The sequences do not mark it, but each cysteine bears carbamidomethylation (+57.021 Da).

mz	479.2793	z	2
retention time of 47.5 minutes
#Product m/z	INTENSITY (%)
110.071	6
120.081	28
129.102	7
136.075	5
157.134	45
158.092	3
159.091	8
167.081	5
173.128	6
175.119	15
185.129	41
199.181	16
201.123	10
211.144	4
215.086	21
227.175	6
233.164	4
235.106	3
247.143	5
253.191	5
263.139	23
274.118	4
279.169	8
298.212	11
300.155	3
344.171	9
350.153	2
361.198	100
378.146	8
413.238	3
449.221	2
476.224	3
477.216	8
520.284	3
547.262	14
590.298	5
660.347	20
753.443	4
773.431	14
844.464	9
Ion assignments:
mz,ion
157.134,a2
158.092,y1-NH3
159.091,imm. W
175.119,y1
185.129,b2
199.181,internal-LL-CO
227.175,internal-LL
298.212,b3
300.155,internal-LAD
344.171,y2-NH3
361.198,y2
413.238,internal-LLAD
476.224,y3
547.262,y4
660.347,y5
773.431,y6
844.464,y7
Peptide candidates:
1. LALLADWR, 0.99
Modifications: none; Calculated monoisotopic mass: 956.5444 Da; Error: -0.3 ppm; Bonds covered: 7 of 7; Order taken from the database: none

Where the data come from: Biological source: Macrostomum lignano. Conditions of this sample: strain: DV1. The protease used was trypsin. Instrument = Q Exactive; fragmentation = HCD.